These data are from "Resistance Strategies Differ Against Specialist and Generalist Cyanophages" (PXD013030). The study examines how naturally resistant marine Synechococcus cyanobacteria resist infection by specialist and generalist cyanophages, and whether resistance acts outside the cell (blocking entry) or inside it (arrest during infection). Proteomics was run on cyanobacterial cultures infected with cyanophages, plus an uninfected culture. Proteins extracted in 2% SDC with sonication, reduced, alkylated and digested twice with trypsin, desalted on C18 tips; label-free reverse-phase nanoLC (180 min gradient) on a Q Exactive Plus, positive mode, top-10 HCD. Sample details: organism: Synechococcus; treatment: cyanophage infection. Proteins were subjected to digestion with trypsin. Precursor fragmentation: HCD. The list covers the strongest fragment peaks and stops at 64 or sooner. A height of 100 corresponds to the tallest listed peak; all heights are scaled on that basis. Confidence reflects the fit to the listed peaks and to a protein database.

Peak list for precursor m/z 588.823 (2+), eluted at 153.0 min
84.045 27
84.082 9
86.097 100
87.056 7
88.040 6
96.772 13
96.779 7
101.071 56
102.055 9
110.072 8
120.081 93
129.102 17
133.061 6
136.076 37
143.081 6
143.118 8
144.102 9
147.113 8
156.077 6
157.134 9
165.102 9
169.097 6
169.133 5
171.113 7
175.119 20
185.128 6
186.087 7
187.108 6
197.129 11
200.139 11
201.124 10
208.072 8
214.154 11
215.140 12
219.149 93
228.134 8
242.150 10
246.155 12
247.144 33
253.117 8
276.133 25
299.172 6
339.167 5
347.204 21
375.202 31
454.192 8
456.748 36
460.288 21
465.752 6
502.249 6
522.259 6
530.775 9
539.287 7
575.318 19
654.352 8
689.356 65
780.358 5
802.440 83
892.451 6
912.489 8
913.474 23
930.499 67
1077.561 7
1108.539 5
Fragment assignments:
immonium L/I: 86.10
a2: 219.15
immonium F: 120.08
y7: 802.44
y8: 930.50
y6: 689.36
immonium Q: 101.07
y8-H2O(2+): 456.75
b2: 247.14
b3: 375.20
immonium Q-NH3: 84.05
internal FQ: 276.13
b8-H2O: 913.47
y4: 460.29
y3: 347.20
y1: 175.12
y5: 575.32
internal LT: 215.14
y2: 246.16
internal QL-CO: 214.15
internal LT-H2O: 197.13
internal LN-CO: 200.14
internal QL: 242.15
y9-NH3(2+): 530.78
internal LN: 228.13
y8-H2O: 912.49
y9(2+): 539.29
y9: 1077.56
immonium N: 87.06
y8(2+): 465.75
immonium D: 88.04
Candidate: VFQLNDLTAR
Conf.: 99%
Mods: none; Chemical formula: C52H85N15O16; Calculated monoisotopic mass: 1175.6299 Da; Explained intensity: 77%; Backbone bonds with an ion: 9 of 9; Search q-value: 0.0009; Observed mass: 1175.631 Da; Stretches of unproven order: none